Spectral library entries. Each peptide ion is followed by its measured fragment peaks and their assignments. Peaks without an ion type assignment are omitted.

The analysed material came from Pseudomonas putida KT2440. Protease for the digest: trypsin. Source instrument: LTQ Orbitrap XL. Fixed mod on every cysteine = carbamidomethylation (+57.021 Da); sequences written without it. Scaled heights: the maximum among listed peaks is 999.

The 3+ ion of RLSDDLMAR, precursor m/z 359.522
86.097 ... 999 (immonium L/I) | 88.040 ... 68 (immonium D) | 104.053 ... 100 (immonium M) | 175.119 ... 221 (y1) | 246.155 ... 221 (y2) | 270.193 ... 33 (b2) | 377.197 ... 186 (y3) | 472.258 ... 61 (b4) | 587.283 ... 333 (b5)
Confidence: high, 99%

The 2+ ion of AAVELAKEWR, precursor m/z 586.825
86.097 ... 999 (immonium L/I) | 115.087 ... 46 (a2) | 143.081 ... 123 (b2) | 175.119 ... 166 (y1) | 229.117 ... 47 (internal-VE) | 242.149 ... 732 (b3) | 361.198 ... 409 (y2) | 371.193 ... 107 (b4) | 466.250 ... 172 (y7^2) | 515.786 ... 406 (y8^2)
551.302 ... 47 (y9^2) | 618.335 ... 167 (y4) | 689.370 ... 507 (y5) | 802.456 ... 412 (y6) | 931.494 ... 492 (y7)
Confidence: high, 99%

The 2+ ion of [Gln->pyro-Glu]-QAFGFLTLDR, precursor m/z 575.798
84.045 ... 67 (a1) | 86.097 ... 805 (immonium L/I) | 120.081 ... 999 (immonium F) | 175.119 ... 280 (y1) | 330.144 ... 304 (b3) | 387.165 ... 301 (b4) | 403.229 ... 99 (y3) | 504.277 ... 362 (y4) | 617.362 ... 507 (y5) | 764.429 ... 91 (y6)
821.452 ... 127 (y7)
Confidence: high, 99%